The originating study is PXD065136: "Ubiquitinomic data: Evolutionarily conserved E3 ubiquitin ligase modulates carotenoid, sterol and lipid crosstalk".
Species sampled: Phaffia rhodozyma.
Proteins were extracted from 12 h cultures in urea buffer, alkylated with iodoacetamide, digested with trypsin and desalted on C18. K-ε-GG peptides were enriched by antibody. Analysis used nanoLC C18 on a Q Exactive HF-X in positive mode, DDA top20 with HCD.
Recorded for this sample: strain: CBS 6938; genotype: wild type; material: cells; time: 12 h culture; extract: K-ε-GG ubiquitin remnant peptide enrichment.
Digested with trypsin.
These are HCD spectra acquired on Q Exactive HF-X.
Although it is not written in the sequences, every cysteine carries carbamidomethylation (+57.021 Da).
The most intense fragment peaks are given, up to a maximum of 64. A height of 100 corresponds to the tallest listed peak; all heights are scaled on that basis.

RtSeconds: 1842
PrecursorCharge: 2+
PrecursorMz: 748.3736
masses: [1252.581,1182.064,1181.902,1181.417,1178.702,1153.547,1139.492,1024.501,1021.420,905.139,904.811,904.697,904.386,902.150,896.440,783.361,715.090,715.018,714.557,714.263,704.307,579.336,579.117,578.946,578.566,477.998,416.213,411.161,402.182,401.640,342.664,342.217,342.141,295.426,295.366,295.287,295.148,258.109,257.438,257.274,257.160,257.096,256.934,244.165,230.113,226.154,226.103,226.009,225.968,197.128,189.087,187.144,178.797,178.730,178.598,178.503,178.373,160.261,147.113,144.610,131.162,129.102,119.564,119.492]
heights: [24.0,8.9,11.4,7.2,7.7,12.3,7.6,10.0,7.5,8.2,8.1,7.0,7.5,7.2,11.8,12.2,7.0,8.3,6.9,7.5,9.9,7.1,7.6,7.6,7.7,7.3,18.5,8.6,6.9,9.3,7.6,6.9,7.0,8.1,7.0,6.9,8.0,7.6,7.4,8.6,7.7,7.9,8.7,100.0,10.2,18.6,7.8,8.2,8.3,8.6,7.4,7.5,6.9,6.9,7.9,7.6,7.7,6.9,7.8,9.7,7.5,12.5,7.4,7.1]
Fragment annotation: 244.165 -> y2; 1252.581 -> b11; 226.154 -> y2-H2O; 129.102 -> y1-H2O; 1153.547 -> y10; 783.361 -> y7; 896.440 -> y8; 1024.501 -> y9; 197.128 -> b2-H2O; 411.161 -> internal AHSD; 147.113 -> y1; 187.144 -> a2
Best hit: ITQEQLEAHSDPK
Reliability: firm, 99%
Formula: C63H102N18O24; Monoisotopic mass: 1494.7314 Da; Error: +0.8 ppm; Matched intensity: 36%; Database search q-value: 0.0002; Order not shown by the fragments: I1-Q3, E7-D11